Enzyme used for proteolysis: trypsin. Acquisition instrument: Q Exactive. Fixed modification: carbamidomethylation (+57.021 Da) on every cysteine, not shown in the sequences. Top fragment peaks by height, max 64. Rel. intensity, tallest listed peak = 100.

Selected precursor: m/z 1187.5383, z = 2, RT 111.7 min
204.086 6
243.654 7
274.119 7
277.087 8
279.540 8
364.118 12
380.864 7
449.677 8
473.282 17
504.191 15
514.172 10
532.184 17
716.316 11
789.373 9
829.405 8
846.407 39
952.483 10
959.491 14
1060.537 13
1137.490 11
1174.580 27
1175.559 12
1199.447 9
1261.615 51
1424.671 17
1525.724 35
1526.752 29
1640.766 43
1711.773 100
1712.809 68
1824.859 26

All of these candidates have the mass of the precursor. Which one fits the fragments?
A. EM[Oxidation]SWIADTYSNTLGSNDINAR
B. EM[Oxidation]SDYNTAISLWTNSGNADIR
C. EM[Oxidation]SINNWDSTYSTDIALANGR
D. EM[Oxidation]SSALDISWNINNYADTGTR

Final answer: A, EM[Oxidation]SWIADTYSNTLGSNDINAR.

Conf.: near certain
Labelled peaks: 274.119 -> internal SW | 277.087 -> b2 | 364.118 -> b3 | 473.282 -> y4 | 532.184 -> b4-H2O | 716.316 -> b6-H2O | 789.373 -> y7 | 846.407 -> y8 | 959.491 -> y9 | 1060.537 -> y10 | 1174.580 -> y11 | 1261.615 -> y12 | 1424.671 -> y13 | 1525.724 -> y14 | 1640.766 -> y15 | 1711.773 -> y16 | 1824.859 -> y17